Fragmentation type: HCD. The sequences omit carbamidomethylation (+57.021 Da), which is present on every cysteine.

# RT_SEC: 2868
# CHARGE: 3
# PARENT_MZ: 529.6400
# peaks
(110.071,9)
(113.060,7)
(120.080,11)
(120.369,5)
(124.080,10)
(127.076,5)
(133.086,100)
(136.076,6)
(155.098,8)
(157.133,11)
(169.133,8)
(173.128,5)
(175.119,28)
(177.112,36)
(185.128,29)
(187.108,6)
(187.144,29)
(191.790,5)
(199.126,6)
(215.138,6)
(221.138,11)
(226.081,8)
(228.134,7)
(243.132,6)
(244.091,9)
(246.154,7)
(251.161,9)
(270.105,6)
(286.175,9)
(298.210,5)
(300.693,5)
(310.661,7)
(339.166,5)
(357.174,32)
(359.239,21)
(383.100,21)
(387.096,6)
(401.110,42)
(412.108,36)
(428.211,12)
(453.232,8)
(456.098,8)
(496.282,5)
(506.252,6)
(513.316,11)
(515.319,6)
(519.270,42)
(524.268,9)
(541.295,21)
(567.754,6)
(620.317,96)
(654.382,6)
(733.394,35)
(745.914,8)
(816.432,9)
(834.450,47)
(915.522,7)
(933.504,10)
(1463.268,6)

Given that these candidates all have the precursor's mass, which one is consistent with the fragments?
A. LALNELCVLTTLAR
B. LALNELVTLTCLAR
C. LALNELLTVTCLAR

LALNELVTLTCLAR, choice B.

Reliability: high, 90%
Peaks accounted for:
- 620.32: y5
- 834.45: y7
- 519.27: y4
- 733.39: y6
- 357.17: LNE internal
- 187.14: TL-CO internal
- 185.13: b2
- 175.12: y1
- 359.24: y3
- 541.30: b5
- 428.21: ALNE internal
- 157.13: a2
- 933.50: y8
- 244.09: NE internal
- 816.43: y7-H2O
- 524.27: b5-NH3
- 226.08: NE-H2O internal
- 310.66: y5++
- 246.15: y2
- 228.13: LN internal
- 215.14: TL internal
- 654.38: b6
- 243.13: EL internal
- 298.21: b3
- 339.17: LNE-H2O internal